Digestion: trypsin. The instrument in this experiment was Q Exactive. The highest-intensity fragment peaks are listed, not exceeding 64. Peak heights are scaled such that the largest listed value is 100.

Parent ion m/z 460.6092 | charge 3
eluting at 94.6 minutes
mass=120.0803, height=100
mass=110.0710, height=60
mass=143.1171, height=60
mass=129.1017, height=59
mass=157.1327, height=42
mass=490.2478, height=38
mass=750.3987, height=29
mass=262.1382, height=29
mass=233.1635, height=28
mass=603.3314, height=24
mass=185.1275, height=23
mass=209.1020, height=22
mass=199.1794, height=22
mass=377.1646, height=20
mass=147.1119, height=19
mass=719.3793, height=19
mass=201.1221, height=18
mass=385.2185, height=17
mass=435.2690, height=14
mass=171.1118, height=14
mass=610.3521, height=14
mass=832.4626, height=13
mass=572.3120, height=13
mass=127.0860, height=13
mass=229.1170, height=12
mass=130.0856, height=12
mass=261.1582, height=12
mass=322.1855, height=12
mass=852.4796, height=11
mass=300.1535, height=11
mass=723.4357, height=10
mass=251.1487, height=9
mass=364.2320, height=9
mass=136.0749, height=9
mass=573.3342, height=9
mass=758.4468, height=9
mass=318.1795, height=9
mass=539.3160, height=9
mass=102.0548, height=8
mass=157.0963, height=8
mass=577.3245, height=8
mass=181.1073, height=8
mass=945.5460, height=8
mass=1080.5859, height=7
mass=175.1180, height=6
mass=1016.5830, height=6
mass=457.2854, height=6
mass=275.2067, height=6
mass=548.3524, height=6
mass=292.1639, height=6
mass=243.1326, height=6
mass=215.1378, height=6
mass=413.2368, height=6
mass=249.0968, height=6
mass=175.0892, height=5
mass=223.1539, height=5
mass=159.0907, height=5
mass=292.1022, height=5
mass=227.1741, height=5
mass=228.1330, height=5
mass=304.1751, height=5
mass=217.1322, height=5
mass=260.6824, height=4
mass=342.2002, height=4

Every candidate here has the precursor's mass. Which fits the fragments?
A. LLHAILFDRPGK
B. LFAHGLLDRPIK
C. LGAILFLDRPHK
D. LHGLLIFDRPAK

A, peptide LLHAILFDRPGK. Matching b and y ions: 12 for A, 2 for B, 2 for C and 2 for D.

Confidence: 0.99
Assignments:
147.11 y1
457.29 y4
572.31 y5
719.38 y6
832.46 y7
945.55 y8
1016.58 y9
577.32 y10++
385.22 y10+++
227.17 b2
364.23 b3
435.27 b4
548.35 b5
129.10 y1-H2O
130.09 y1-NH3
199.18 a2
322.19 internal LHA
110.07 H immonium
120.08 F immonium
Likely also present: GLFIIDDK, charge 2, m/z 460.76; its peaks: b2 171.11, y2 262.14, b3 318.18, y3 377.16, y4 490.25, y5 603.33, y6 750.40